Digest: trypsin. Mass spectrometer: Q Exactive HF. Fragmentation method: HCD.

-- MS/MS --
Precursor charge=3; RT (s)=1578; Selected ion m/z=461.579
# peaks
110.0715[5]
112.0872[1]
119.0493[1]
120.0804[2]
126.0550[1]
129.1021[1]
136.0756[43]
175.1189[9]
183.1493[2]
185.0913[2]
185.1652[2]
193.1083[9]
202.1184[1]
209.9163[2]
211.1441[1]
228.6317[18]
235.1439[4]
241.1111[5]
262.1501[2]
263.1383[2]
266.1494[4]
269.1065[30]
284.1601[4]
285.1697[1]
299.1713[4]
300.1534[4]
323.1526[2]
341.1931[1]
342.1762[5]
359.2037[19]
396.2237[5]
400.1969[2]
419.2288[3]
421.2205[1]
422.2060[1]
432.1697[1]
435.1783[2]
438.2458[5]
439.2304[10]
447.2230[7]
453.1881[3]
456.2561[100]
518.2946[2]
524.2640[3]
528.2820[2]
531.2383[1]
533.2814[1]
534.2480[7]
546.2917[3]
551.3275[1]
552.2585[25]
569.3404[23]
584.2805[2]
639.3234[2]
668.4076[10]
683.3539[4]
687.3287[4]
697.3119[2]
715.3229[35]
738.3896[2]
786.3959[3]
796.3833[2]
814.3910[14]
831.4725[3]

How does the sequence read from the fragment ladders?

Given a precursor m/z of 461.579 and a charge of 3+, the neutral mass equals 1381.715 Da.

The y ladder begins at 19.018 (water plus a proton) and is read from the C-terminus:
y1 175.1189: +156.1011 = R
y2 262.1501: +87.0312 = S
y3 359.2037: +97.0536 = P
y4 456.2561: +97.0524 = P
y5 569.3404: +113.0843 = L/I
y6 668.4076: +99.0672 = V
y7 831.4725: +163.0649 = Y
How far from the last y ion to MH+? 551.25 = a stretch of undetermined residues

Series: b; read from: N-terminus; start: a proton (1.007):
b2 269.1065: +268.0992 = perhaps H + M (order unknown)
b4 453.1881: +184.0816 = perhaps P + S (order unknown)
b5 552.2585: +99.0704 = V
b6 715.3229: +163.0644 = Y
b7 814.3910: +99.0681 = V

Reading, N- to C-terminus: <268.0992><184.0816>VYVLPPSR (unresolved stretches are given as masses). L stands for leucine or isoleucine, which have the same mass.

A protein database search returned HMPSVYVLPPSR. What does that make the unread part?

Gap 268.0992 -> HM (268.099)
Gap 184.0816 -> PS (184.085)
Total: 1381.718 Da calculated, 1381.715 Da from the precursor.

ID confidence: 99%
Fragment matches: 110.0715 (imm(H)), 112.0872 (imm(R-NH3)), 136.0756 (imm(Y)), 175.1189 (y1), 183.1493 (internal LP-CO), 185.0913 (internal PS), 211.1441 (internal LP), 228.6317 (y4^2), 235.1439 (internal VY-CO), 241.1111 (a2), 262.1501 (y2), 263.1383 (internal VY), 266.1494 (internal PSV-H2O), 269.1065 (b2), 284.1601 (internal PSV), 341.1931 (y3-H2O), 342.1762 (y3-NH3), 359.2037 (y3), 435.1783 (b4-H2O), 438.2458 (y4-H2O), 439.2304 (y4-NH3), 447.2230 (internal PSVY), 453.1881 (b4), 456.2561 (y4), 524.2640 (a5), 534.2480 (b5-H2O), 546.2917 (internal PSVYV), 551.3275 (y5-H2O), 552.2585 (b5), 569.3404 (y5), 668.4076 (y6), 687.3287 (a6), 697.3119 (b6-H2O), 715.3229 (b6), 786.3959 (a7), 796.3833 (b7-H2O), 814.3910 (b7), 831.4725 (y7)